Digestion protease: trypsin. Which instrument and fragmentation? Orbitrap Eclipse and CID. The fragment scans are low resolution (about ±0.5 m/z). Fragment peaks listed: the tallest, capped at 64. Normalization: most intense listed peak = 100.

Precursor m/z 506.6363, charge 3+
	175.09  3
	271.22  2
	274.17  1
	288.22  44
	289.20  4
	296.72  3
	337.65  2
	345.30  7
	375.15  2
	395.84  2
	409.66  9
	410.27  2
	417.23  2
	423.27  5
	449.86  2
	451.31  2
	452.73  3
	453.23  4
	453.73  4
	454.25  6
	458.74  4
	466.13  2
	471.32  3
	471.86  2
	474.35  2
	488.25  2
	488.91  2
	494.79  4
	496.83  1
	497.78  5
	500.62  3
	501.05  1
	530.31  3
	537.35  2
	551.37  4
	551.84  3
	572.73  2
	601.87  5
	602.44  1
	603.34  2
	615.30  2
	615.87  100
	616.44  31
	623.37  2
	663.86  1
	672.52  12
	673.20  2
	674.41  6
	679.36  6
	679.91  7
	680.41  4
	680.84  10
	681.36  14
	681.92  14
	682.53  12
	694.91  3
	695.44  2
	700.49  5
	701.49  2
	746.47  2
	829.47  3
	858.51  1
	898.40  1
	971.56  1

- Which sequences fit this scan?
  [TMTpro]-LRDEGLIELR
Assignment confidence: 95%

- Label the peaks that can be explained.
  y1	175.09
y2	288.22
y4	530.31
y6	700.49
y7	829.47
b3++	345.30
b4++	409.66
b6++	494.79
b8++	615.87
b9++	672.52
y2-NH3	271.22
y6 isotope	701.49

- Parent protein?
  Transcriptional regulator, GntR family (KY5_5383, A0A291QFB9), residues 60 to 69.